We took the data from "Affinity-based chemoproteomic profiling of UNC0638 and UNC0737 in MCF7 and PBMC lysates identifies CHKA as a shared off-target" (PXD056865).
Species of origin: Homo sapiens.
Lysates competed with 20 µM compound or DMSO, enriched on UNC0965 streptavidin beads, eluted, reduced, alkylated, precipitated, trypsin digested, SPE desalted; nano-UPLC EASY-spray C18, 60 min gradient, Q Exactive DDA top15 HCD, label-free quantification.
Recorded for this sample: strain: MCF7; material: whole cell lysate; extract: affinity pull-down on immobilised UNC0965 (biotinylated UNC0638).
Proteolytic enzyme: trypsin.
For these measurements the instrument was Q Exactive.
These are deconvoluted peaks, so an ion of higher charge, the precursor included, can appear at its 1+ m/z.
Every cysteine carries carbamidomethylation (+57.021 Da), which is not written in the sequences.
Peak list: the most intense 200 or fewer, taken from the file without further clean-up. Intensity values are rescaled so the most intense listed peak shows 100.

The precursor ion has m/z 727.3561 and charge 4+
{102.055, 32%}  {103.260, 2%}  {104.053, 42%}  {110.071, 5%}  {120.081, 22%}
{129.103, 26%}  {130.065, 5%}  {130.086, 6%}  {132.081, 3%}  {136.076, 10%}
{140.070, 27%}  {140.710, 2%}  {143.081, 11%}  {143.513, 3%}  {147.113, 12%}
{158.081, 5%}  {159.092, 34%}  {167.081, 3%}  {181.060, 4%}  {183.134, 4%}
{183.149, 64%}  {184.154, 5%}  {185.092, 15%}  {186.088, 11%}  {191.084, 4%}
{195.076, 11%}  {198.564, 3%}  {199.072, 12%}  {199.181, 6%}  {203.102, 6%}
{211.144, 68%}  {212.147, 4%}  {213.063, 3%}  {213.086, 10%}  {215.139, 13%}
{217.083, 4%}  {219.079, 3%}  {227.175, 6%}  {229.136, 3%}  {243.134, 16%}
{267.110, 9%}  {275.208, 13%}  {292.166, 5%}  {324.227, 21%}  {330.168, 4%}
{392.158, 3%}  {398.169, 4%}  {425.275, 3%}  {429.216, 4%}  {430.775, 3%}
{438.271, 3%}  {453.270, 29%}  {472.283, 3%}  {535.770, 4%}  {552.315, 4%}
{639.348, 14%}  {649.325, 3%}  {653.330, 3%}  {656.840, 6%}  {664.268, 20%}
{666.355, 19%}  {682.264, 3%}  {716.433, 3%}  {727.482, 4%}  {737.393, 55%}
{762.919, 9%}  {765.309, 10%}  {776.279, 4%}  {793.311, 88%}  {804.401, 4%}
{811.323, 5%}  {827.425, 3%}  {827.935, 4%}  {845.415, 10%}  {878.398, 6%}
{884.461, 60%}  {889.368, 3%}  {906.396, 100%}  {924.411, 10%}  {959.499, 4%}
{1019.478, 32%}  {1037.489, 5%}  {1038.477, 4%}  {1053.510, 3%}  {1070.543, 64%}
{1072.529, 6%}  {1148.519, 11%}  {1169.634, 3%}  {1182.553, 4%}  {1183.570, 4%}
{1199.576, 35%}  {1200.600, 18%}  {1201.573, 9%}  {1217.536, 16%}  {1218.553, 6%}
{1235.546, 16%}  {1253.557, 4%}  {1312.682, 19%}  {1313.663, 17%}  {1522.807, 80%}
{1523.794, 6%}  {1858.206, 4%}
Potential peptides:
#1 ETGQEHELIESMPLLEWFANNYKK (prob. 99%)
Molecular formula: C131H196N32O41S
Error: -0.1 ppm
Bond coverage: 15 of 23
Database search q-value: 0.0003
From protein: Eukaryotic peptide chain release factor subunit 1 (ETF1, P62495)
Location: 361-384
Species: Homo sapiens
Neutral mass: 2905.395 Da
Matched peaks:
- 102.055: a1
- 104.053: M immonium
- 110.071: H immonium
- 120.081: F immonium
- 129.103: y1-H2O
- 130.086: y1-NH3
- 136.076: Y immonium
- 147.113: y1
- 159.092: W immonium
- 183.149: internal-PL-CO
- 184.154: internal-PL-CO M+1
- 186.088: internal-GQ
- 191.084: internal-SM-CO
- 199.072: internal-ES-H2O
- 199.181: internal-LI-CO
- 203.102: a2
- 211.144: internal-PL
- 212.147: internal-PL M+1
- 213.086: b2-H2O
- 215.139: internal-EL-CO
- 217.083: internal-ES
- 219.079: internal-SM
- 227.175: internal-LI
- 243.134: internal-EL
- 267.110: internal-EH
- 275.208: y2
- 292.166: internal-YK
- 324.227: internal-PLL
- 330.168: internal-IES
- 392.158: internal-NNY
- 398.169: b4-H2O
- 429.216: internal-LEW
- 438.271: y3
- 453.270: internal-PLLE
- 535.770: y8²⁺
- 552.315: y4
- 639.348: internal-PLLEW
- 649.325: y5-NH3
- 656.840: y10²⁺
- 664.268: b6-H2O
- 666.355: y5
- 737.393: y6
- 793.311: b7-H2O
- 811.323: b7
- 827.425: y13²⁺
- 845.415: b15-H2O²⁺
- 884.461: y7
- 906.396: b8-H2O
- 924.411: b8
- 1019.478: b9-H2O
- 1037.489: b9
- 1053.510: y8-NH3
- 1070.543: y8
- 1148.519: b10-H2O
- 1182.553: y9-NH3
- 1199.576: y9
- 1235.546: b11-H2O
- 1253.557: b11
- 1312.682: y10
- 1522.807: y12